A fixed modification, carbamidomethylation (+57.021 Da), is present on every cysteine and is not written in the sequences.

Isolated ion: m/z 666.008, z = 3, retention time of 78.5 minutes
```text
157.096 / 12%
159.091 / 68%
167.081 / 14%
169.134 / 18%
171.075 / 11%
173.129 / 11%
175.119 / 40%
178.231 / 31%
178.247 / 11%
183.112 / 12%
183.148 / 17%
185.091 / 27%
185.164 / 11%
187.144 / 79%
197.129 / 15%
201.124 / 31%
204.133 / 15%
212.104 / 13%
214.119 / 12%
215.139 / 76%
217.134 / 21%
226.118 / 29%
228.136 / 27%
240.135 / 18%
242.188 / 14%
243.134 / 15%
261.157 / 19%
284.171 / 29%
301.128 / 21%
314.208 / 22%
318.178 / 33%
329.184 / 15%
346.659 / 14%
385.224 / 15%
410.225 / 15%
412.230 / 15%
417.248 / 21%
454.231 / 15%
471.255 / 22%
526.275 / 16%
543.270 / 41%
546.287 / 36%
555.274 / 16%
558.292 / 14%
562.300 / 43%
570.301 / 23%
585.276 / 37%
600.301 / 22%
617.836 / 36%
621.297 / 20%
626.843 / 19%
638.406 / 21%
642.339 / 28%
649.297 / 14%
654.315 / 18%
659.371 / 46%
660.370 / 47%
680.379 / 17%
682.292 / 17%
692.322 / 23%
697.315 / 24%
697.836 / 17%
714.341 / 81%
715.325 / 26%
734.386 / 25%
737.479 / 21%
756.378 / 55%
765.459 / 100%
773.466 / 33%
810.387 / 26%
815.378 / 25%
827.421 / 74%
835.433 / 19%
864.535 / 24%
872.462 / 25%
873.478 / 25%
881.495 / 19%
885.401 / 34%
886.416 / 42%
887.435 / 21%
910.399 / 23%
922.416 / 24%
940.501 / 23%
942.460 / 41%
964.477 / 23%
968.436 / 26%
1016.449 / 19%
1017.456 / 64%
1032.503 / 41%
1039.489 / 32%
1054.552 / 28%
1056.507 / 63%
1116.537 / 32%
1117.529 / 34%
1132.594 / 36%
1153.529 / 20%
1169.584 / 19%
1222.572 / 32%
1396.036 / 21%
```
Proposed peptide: KNDIENILNWNVMQHK - firm
Modifications: none
Formula: C87H138N26O26S
Theoretical neutral mass: 1994.9996 Da
Share of listed intensity explained: 25%
Cleavages seen: 11 of 15
Protein match: Cytoplasmic aconitate hydratase (Aco1, P28271)
Residues: 57-72
Precursor neutral mass: 1995.002 Da
Interpreted peaks: {"159.091": "imm(W)", "171.075": "b3-NH3++", "226.118": "b2-NH3+", "284.171": "y2+", "412.230": "y3+", "454.231": "b4-NH3+", "471.255": "b4+", "543.270": "y4+", "600.301": "b5+", "642.339": "y5+", "697.315": "b6-NH3+", "714.341": "b6+", "756.378": "y6+", "827.421": "b7+", "940.501": "b8+", "942.460": "y7+", "1054.552": "b9+", "1056.507": "y8+", "1169.584": "y9+"}
Apparently also in the isolation window: DRLPLAVVGSNTIIEVNGK, 3+, precursor 665.71. Ions: y2+ 204.133, y3+ 318.178, y4+ 417.248, y5+ 546.287, y6+ 659.371, b7+ 765.459, b8+ 864.535

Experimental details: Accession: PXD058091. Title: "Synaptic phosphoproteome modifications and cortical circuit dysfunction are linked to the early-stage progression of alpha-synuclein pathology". Species: Mus musculus. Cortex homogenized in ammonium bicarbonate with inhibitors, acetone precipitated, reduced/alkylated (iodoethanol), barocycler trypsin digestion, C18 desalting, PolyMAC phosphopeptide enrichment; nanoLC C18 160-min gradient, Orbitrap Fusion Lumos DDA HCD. Conditions of this sample: strain: C57; material: sensorimotor cortex homogenate; treatment: alpha-synuclein preformed fibrils; time: 3 months post-injection; extract: phosphopeptide enrichment (PolyMAC). The digesting enzyme was trypsin. Instrument used: Orbitrap Fusion Lumos. Fragmentation used: HCD.